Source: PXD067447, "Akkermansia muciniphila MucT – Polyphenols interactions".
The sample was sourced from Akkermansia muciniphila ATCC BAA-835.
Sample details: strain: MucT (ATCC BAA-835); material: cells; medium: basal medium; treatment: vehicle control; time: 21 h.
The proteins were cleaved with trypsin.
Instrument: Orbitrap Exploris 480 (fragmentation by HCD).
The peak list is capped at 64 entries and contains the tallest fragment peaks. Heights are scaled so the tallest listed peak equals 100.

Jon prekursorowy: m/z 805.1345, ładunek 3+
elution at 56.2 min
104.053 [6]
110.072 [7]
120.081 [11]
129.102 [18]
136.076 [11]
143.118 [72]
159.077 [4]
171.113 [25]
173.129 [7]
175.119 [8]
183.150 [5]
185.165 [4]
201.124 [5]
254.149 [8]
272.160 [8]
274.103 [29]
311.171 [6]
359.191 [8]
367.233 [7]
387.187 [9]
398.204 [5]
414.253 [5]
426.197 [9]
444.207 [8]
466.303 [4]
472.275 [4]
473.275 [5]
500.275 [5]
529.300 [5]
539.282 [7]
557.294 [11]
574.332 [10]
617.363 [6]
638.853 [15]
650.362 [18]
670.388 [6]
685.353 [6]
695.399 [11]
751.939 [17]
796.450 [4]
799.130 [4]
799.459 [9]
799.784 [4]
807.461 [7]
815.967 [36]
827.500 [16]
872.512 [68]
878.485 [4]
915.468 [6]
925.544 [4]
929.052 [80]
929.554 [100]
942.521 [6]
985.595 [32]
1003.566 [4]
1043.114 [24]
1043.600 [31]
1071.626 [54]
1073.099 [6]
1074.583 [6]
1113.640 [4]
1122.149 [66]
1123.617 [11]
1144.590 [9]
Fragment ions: immonium Y = 136.076, a2+ = 143.118, TG internal = 159.077, b2+ = 171.113, y1+ = 175.119, b3-H2O+ = 254.149, b3+ = 272.160, TGD internal = 274.103, b4-H2O+ = 311.171, ITGD internal = 387.187, b5-H2O+ = 426.197, b5+ = 444.207, a6+ = 529.300, b6-H2O+ = 539.282, b6+ = 557.294, y9++ = 574.332, y10++ = 638.853, y5+ = 650.362, b7+ = 670.388, y11++ = 695.399, y12++ = 751.939, p-H2O+++ = 799.130, p-NH3+++ = 799.459, y13-NH3++ = 807.461, y13++ = 815.967, y14++ = 872.512, y7+ = 878.485, y15++ = 929.052, y15++ M+1 = 929.554, y16++ = 985.595, y17++ = 1043.114, y18++ = 1071.626, y19-NH3++ = 1113.640, y19++ = 1122.149
Putative IDs:
1. GITGDILLQLLELRLDNVVYR: very high
Modifications: none
Chemical formula: C109H185N29O32
Monoisotopic mass: 2412.3740 Da
Intensity explained: 78%
Cleavages seen: 14 of 20
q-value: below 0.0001
From protein: Small ribosomal subunit protein uS4 (rpsD, B2UNG3)
Taxon: Akkermansia muciniphila
Measured neutral mass: 2412.382 Da
Order not shown by the fragments: G1-I2, L13-R14, L15-D16, N17-Y20